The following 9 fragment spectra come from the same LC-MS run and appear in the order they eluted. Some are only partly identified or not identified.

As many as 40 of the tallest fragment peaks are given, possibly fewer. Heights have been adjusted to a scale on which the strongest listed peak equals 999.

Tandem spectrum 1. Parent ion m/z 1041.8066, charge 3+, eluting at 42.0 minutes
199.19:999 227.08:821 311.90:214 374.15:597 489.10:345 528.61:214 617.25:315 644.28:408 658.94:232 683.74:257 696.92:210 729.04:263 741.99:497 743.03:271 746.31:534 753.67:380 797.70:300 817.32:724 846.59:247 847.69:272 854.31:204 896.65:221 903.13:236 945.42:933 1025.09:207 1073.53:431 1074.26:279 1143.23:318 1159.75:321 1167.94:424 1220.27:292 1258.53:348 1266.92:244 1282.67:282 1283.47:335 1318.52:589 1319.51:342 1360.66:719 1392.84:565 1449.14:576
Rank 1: LLISMCQGNRDESQNVNM[Oxidation]QQAEQDAQR with an M+1 precursor, 45%; else LLISM[Oxidation]CQGNRDESQNVNMQQAEQDAQR with an M+1 precursor, 40%; else LLISM[Oxidation]CQGN[Deamidated]RDESQNVNMQQAEQDAQR, 5%
Annotated peaks, assuming the first: a2 (199.19); b2 (227.08); y3 (374.15); y4 (489.10); y5 (617.25); y6 (746.31); y7 (817.32); y8 (945.42); y9 (1073.53); y20++ (1167.94); y22++ (1283.47); b12 (1360.66)

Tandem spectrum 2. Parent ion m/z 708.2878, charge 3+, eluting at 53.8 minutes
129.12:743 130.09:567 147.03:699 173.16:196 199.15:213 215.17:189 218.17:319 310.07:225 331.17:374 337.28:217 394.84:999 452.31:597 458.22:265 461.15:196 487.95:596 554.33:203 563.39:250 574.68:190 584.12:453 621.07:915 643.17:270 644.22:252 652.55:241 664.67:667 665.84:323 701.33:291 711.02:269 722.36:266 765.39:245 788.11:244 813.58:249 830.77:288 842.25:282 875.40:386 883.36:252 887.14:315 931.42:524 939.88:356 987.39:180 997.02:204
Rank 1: EDQEEEDDDIEDSVETPK with an M+1 precursor, 25%; else other, 75%
Annotated peaks: y1-H2O (129.12); y1 (147.03); y3++ (173.16); y15++ or b7 (875.40); b16++ or y16++ (939.88); y17++ (997.02)

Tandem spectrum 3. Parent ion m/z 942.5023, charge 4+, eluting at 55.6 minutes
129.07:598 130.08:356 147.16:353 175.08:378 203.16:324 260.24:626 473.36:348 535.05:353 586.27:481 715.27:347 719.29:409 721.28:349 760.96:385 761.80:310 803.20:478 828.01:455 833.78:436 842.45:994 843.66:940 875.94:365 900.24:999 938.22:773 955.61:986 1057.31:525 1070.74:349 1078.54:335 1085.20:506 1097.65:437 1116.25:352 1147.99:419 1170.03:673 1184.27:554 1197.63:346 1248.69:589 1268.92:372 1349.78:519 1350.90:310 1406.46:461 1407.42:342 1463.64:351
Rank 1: TTVSNKPAQGISKKPATVGN[Deamidated]GEDESAELIQQINVLK with an M+1 precursor, 80%; else TTVSN[Deamidated]KPAQGISKKPATVGNGEDESAELIQQINVLK with an M+1 precursor, 5%
Annotated peaks, assuming the first: y1-H2O (129.07); y1 (147.16); a2 (175.08); b2 (203.16); y2 (260.24); y4 (473.36); y9++ (535.05); y5 (586.27); b25+++ (833.78); y7 (842.45); b27+++ (900.24); y8 (955.61); b11 (1097.65); y10 (1197.63); y11 (1268.92); b27++ (1349.78); b28++ (1406.46)

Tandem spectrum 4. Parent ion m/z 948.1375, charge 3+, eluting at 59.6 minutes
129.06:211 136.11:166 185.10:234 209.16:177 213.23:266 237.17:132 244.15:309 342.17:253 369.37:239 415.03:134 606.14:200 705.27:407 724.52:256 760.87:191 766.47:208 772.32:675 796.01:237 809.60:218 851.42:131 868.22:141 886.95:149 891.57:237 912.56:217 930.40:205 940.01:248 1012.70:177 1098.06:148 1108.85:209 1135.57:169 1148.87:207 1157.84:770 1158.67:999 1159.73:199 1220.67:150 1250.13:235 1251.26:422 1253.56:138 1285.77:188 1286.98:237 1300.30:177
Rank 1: IVEDAPPIDLQAEAQHTTGEVEEPPR with an M+1 precursor, 65%; else other, 35%
Annotated peaks: a2 or y3++ (185.10); b2 (213.23); b3 (342.17); y3 (369.37); y21+++ (772.32); b15++ or y22+++ (796.01); y8 (912.56); y21-H2O++ (1148.87); y21++ (1157.84); b24++ (1285.77)

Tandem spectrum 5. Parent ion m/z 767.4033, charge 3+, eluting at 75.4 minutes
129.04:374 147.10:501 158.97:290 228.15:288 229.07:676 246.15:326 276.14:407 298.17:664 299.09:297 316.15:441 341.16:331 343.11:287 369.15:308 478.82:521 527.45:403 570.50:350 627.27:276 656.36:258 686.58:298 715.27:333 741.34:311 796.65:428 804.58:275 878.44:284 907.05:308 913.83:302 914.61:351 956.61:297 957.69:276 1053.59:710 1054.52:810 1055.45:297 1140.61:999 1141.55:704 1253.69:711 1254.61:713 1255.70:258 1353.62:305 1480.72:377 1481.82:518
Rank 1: LDSASAFQGAVISPHYD[Dehydrated]SLLVK, 55%; else LDSASAFQGAVISPHYDS[Dehydrated]LLVK, 30%; else other, 15%
Annotated peaks, assuming the first: y1-H2O (129.04); y1 (147.10); y2-H2O (228.15); b2 (229.07); y2 (246.15); b3-H2O (298.17); b3 (316.15); y3-H2O (341.16); b4-H2O (369.15); y8++ (478.82); y9++ (527.45); y11++ (627.27); y6 (656.36); b15++ or y14++ (741.34); y16++ (878.44); y17++ (913.83); y8 (956.61); y9 (1053.59); y10 (1140.61); y10 13C (1141.55); y11 (1253.69); y14 (1480.72); b15 (1481.82)

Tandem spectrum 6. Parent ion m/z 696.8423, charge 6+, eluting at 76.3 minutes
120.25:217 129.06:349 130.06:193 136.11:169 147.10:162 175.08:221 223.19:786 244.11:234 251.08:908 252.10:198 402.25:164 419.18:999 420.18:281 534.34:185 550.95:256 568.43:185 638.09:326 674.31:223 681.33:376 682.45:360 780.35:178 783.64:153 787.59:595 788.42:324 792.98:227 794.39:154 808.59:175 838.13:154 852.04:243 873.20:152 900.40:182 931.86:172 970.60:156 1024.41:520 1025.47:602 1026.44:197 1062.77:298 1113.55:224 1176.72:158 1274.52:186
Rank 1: HLPSRLPAWTDPHGHPPYGAADLDPLGGHSGGMVFDPFR with an M+1 precursor, 90%
Annotated peaks: Y immonium (136.11); y1 (175.08); a2 (223.19); b2 (251.08); y3-NH3 (402.25); y3 (419.18); y3 13C (420.18); y4 (534.34); b11++ (638.09); y5 (681.33); y6 (780.35); b14++ (783.64); y15++ (787.59); y23+++ (792.98); b15++ (852.04); b16++ or b25+++ (900.40); y9 (1025.47); y9 13C (1026.44); b11 (1274.52)

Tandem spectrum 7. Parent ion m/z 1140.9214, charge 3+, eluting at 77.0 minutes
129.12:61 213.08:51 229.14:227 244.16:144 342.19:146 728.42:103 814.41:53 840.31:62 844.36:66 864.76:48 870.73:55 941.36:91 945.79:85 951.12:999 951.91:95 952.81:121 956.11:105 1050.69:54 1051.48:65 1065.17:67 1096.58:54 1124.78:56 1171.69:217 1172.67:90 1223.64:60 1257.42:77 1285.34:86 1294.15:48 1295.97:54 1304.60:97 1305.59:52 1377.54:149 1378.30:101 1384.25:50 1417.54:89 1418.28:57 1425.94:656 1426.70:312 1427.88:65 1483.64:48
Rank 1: VEILDPPSGAVPGDRITFQGFPGEPDKELNPK with an M+1 precursor, 90%
Annotated peaks: y1-H2O (129.12); b2 (229.14); y2 (244.16); b3 (342.19); y6 (728.42); y22+++ (814.41); y27+++ (951.12); y9-H2O (1051.48); y21++ (1171.69); y11 (1223.64); y24++ (1285.34); y26++ (1377.54); y27++ (1425.94); y28++ (1483.64)

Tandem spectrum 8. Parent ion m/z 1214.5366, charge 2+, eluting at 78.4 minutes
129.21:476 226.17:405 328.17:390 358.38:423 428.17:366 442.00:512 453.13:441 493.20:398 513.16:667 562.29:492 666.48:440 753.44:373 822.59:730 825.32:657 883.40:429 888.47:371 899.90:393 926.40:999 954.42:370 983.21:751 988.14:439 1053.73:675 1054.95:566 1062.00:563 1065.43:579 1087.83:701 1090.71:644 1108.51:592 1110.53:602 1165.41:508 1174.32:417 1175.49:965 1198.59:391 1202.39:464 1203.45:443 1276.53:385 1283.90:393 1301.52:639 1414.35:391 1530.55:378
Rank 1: ENPTEEAQNLVEFTDEEGYGR with an M+1 precursor, 85%; else other, 15%
Annotated peaks: b4 (442.00); y7 (825.32); y8 (926.40); y10 (1202.39); y10 13C (1203.45); y11 (1301.52); y12 (1414.35)

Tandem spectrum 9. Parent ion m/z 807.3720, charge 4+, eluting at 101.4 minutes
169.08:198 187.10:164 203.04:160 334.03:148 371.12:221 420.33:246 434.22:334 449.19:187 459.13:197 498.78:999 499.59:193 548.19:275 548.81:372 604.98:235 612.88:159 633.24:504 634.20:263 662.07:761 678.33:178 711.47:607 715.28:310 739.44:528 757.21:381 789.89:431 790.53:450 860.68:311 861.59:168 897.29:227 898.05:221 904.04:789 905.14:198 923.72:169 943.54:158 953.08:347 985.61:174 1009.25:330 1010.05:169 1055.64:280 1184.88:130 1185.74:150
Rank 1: REEAFPHEVINVLADAPNPDDPEDFPALA with a calcium ion in place of two protons (+37.947 Da) (unlocalised), 40%; else other, 60%
Annotated peaks: y2 (203.04); y4 (371.12); b7++ (434.22); b8++ (498.78); b9++ (548.19); b10++ (604.98); y6 or b5 (633.24); b11++ (662.07); b12++ (711.47); b15++ (860.68); y8 (897.29); b24+++ (904.04); b25+++ (953.08)

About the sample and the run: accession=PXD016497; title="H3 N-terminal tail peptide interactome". Organism of origin: Xenopus laevis. Recorded for this sample: material: egg extract; extract: biotinylated H3.3 N-terminal tail peptide pull-down, streptavidin beads. Peptides were generated by digestion with trypsin. Mass spectrometer Orbitrap Fusion, fragmentation HCD. MS2 resolution: low (0.5 m/z tolerance).